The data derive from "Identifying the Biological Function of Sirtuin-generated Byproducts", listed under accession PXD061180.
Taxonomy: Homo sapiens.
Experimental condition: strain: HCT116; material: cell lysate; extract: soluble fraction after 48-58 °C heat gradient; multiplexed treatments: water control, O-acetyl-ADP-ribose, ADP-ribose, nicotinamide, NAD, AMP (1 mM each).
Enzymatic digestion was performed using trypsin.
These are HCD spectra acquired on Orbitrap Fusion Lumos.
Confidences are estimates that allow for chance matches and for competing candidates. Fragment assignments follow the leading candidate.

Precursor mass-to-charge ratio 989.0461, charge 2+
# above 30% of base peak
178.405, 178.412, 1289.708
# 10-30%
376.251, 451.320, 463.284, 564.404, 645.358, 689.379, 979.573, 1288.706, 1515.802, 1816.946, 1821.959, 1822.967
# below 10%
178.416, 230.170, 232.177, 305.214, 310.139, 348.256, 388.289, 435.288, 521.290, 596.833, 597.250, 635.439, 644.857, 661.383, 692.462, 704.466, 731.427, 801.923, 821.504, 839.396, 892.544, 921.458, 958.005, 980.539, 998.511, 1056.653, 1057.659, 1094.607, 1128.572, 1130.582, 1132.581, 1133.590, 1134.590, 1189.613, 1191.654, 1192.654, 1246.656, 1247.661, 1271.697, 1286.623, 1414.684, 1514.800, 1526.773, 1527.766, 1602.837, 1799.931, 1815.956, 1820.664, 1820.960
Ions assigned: 305.214: intact tag, 310.139: internal PPD, 348.256: a1, 376.251: b1, 435.288: a2, 451.320: y1, 463.284: b2, 564.404: y2, 597.250: internal PPDSAE, 635.439: y3, 644.857: y10²⁺, 661.383: a4, 689.379: b4, 692.462: y4, 821.504: y5, 892.544: y6, 979.573: y7, 998.511: b7, 1094.607: y8, 1191.654: y9, 1192.654: y9+i, 1288.706: y10, 1514.800: y12, 1526.773: b13
Candidate peptides: {"[+304.2071]-ASPEPPDSAEGALK[+304.2071]": "near certain"}
Modifications: a TMTpro tag on the N-terminus and a TMTpro tag on K14
Chemical formula: C74[13C]14H143N17[15N]4O29
Calculated monoisotopic mass: 1976.0712 Da
Error: +3.3 ppm
Matched intensity: 34%
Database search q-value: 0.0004
From protein: Probable E3 ubiquitin-protein ligase IRF2BPL (IRF2BPL, Q9H1B7)
Residues: 546-559
Organism: Homo sapiens
Precursor neutral mass: 1976.078 Da
Order taken from the database: P3-E4